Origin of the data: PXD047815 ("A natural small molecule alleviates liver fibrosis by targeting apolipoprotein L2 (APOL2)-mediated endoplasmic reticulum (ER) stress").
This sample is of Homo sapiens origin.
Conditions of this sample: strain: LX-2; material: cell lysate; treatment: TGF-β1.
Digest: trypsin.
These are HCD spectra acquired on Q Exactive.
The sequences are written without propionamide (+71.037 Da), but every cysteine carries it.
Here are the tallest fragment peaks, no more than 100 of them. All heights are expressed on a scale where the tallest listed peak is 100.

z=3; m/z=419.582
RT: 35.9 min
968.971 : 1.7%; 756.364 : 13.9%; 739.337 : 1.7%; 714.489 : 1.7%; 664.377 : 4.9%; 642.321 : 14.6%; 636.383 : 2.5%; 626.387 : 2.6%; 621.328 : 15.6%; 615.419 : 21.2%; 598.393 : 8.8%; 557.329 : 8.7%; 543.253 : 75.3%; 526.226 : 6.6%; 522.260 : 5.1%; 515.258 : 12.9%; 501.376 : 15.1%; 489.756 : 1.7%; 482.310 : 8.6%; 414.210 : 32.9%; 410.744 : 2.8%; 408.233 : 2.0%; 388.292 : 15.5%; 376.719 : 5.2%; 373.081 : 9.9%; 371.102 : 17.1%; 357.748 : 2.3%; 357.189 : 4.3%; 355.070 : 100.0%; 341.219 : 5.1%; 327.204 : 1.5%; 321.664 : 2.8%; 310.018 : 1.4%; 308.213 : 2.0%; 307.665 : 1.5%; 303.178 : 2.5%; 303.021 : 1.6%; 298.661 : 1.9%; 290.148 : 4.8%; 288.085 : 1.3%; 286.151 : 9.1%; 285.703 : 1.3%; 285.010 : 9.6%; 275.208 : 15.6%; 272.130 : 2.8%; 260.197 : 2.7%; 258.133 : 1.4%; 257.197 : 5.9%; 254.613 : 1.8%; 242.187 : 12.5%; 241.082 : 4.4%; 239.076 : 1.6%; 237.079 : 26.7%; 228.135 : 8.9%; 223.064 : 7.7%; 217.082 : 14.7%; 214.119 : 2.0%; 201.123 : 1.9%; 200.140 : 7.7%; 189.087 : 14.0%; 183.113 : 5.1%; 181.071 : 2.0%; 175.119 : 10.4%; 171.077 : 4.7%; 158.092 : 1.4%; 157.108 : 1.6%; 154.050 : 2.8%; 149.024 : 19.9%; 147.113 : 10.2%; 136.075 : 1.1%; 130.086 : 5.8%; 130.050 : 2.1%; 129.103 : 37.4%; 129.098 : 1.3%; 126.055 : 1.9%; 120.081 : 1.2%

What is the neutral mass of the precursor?
1255.724 Da, from (m/z − 1.00728) × 3.

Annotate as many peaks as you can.
* 147.113 = y1
* 275.208 = y2
* 388.292 = y3
* 501.376 = y4
* 615.419 = y5
* 308.213 = y5(2+)
* 714.489 = y6
* 357.748 = y6(2+)
* 286.151 = b2
* 414.210 = b3
* 543.253 = b4
* 272.130 = b4(2+)
* 642.321 = b5
* 321.664 = b5(2+)
* 756.364 = b6
* 129.103 = y1-18
* 130.086 = y1-17
* 257.197 = y2-18
* 598.393 = y5-17
* 526.226 = b4-17
* 739.337 = b6-17
* 515.258 = a4
* 327.204 = internal-VNI
* 341.219 = internal-NIL

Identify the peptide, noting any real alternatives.
REQEVNILKK (prob. 0.99)